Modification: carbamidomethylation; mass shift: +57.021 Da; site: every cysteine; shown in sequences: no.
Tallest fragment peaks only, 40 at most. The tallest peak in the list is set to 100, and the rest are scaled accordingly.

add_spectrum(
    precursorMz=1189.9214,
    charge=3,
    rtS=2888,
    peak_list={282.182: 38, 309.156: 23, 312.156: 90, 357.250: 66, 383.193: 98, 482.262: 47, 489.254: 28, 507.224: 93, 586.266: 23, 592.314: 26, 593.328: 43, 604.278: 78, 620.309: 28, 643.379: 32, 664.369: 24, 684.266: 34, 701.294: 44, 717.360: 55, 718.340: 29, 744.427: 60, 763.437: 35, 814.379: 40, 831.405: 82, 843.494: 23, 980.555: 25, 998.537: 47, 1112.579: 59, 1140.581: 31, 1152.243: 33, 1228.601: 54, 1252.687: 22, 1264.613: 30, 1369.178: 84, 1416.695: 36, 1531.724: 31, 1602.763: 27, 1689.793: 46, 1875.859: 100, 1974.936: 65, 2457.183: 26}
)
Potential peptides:
1. NPPFFDIPLAPVDAVVGESADFECHVTGTQPIK (confidence 90%)
PTMs: only the fixed ones | Molecular formula: C162H243N39O50S | Calculated mass: 3566.7392 Da | Error: +0.9 ppm | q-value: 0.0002
Peak assignments: 357.250 [y_3 +PIK], 643.379 [y_6 +GTQ], 744.427 [y_7 +T], 843.494 [y_8 +V], 980.555 [y_9 +H], 1140.581 [y_10 +C], 1416.695 [y_12 +FE], 1531.724 [y_13 +D], 1602.763 [y_14 +A], 1689.793 [y_15 +S], 1875.859 [y_17 +GE], 1974.936 [y_18 +V], 1228.601 [y_23^2+], 1369.178 [y_26^2+ +PLA], 309.156 [b_3 +NPP], 831.405 [b_7], 1112.579 [b_10 +PLA], 586.266 [b_5-NH3], 701.294 [b_6-NH3], 814.379 [b_7-NH3], 282.182 [internal PLA], 312.156 [internal PVD], 383.193 [internal APVD], 482.262 [internal PVDAV], 489.254 [internal PPFF], 507.224 [internal PFFD], 593.328 [internal PLAPVD], 604.278 [internal PPFFD], 620.309 [internal PFFDI], 717.360 [internal PPFFDI]

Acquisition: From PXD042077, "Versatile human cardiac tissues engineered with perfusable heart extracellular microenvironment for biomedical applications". Origin (species): Sus scrofa domesticus. Sample details: material: decellularized heart extracellular matrix hydrogel. Proteolysis: trypsin. Instrument used: Q Exactive HF. Fragmentation used: HCD.